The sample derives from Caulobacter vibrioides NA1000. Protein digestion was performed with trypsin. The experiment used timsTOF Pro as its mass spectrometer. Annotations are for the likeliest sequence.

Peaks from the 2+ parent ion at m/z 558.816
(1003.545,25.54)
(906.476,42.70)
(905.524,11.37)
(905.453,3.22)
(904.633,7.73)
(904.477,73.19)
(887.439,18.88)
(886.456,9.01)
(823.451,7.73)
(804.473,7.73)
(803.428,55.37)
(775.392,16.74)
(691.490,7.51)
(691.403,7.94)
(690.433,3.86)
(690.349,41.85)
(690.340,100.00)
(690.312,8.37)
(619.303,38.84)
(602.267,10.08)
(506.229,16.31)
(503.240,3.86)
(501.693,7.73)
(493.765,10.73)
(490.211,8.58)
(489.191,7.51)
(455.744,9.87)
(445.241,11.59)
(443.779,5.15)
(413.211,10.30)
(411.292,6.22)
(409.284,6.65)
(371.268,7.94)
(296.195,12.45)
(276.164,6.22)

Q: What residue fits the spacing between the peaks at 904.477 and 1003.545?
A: The gap comes to 99.068. The residue that fits is valine (V), residue mass 99.068.

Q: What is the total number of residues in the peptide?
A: A total of 10 residues.

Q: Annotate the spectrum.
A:
276.164 y2
296.195 b3-18
409.284 b4-18
489.191 y4-17
493.765 y9-17^2
506.229 y4
602.267 y5-17
619.303 y5
690.340 y6
803.428 y7
823.451 b8-18
886.456 y8-18
887.439 y8-17
904.477 y8
1003.545 y9

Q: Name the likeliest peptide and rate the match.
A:
1) LVTLALDDTR (99%)